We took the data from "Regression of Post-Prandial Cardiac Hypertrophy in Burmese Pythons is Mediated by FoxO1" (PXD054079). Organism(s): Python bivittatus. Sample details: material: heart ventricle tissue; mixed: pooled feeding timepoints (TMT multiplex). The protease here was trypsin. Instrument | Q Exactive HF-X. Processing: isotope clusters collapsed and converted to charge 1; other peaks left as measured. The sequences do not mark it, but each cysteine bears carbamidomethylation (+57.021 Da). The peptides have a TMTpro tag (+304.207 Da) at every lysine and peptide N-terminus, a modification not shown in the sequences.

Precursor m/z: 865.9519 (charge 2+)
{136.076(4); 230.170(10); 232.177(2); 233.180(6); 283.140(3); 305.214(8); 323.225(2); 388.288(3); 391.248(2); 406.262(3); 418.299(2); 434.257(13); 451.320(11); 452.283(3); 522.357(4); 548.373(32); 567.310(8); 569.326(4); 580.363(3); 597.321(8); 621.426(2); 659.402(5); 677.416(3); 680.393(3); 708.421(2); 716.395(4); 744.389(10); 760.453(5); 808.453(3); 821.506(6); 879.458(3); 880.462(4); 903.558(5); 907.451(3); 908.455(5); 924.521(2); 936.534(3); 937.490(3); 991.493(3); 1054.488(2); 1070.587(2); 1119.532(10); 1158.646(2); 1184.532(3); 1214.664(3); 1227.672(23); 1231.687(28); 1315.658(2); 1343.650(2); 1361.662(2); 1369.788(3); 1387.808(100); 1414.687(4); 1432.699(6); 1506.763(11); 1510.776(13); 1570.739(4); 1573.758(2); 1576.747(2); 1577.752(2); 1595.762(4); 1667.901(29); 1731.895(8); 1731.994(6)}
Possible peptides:
1. EYFYM(+15.99)EPK (prob. 99%)
Modifications: oxidation on M5; Molecular formula: C69[13C]14H121N11[15N]4O22S; Share of listed intensity explained: 27%; Species: Python bivittatus; Residues the ladder does not order: none
Marked peaks:
* 136.076 = immonium Y
* 305.214 = tag ion
* 406.262 = a1
* 434.257 = b1
* 451.320 = y1
* 548.373 = y2
* 569.326 = a2
* 597.321 = b2
* 659.402 = y3-H2O
* 677.416 = y3
* 716.395 = a3
* 744.389 = b3
* 760.453 = y4-CH4SO
* 879.458 = a4
* 907.451 = b4
* 1054.488 = b5
* 1070.587 = y6-CH4SO
* 1119.532 = b6-CH4SO